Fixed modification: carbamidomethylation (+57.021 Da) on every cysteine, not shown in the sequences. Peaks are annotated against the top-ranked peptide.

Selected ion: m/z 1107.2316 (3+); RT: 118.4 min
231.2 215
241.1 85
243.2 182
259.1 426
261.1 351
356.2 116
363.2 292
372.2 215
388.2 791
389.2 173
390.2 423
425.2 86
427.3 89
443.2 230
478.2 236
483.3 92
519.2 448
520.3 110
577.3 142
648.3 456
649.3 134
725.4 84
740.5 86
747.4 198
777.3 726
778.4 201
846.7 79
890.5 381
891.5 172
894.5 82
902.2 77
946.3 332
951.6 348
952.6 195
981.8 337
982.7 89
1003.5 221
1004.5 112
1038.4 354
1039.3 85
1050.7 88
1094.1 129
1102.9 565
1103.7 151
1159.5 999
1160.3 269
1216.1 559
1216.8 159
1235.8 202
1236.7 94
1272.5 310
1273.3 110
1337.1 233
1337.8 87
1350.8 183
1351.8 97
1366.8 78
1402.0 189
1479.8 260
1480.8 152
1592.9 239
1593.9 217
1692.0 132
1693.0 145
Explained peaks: 363.2 -> y3 +SEK, 478.2 -> y4 +D, 577.3 -> y5 +V, 747.4 -> y7 +GL, 894.5 -> y8 +F, 951.6 -> y9 +G, 1050.7 -> y10 +V, 1235.8 -> y12 +KG, 1350.8 -> y13 +D, 1479.8 -> y14 +E, 740.5 -> y14^2, 1592.9 -> y15 +L, 1692.0 -> y16 +V, 846.7 -> y16^2, 946.3 -> y18^2 +AQ, 981.8 -> y19^2 +A, 1038.4 -> y20^2 +L, 1102.9 -> y21^2 +E, 1159.5 -> y22^2 +L, 1216.1 -> y23^2 +I, 1272.5 -> y24^2 +L, 1337.1 -> y25^2 +E, 259.1 -> b2 +[Gln->pyro-Glu]-QF, 388.2 -> b3 +E, 519.2 -> b4 +M, 648.3 -> b5 +E, 777.3 -> b6 +E, 890.5 -> b7 +L, 1003.5 -> b8 +I, 241.1 -> b2-H2O, 231.2 -> a2, 389.2 -> b3 M+1, 520.3 -> b4 M+1, 649.3 -> b5 M+1, 778.4 -> b6 M+1, 891.5 -> b7 M+1, 952.6 -> y9 M+1, 1004.5 -> b8 M+1, 1236.7 -> y12 M+1, 1351.8 -> y13 M+1, 1480.8 -> y14 M+1, 1593.9 -> y15 M+1, 1693.0 -> y16 M+1
Peptide: [Gln->pyro-Glu]-QFEMEELILELAAQVLEDKGVGFGLVDSEK
Confidence: high, 99%
Monoisotopic mass: 3318.6581 Da | Backbone bonds with an ion: 23 of 29 | Protein match: Calsequestrin-1 (CASQ1, P31415)

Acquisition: The sample was prepared from Homo sapiens. Conditions of this sample: material: skeletal muscle biopsy; clinical group: healthy (no neuromuscular disorder); extract: whole tissue protein lysate, tryptic digest. The digestion used trypsin. Fragmentation was carried out by HCD, with Orbitrap Fusion Lumos as the instrument. The fragment scans are low resolution (about ±0.5 m/z).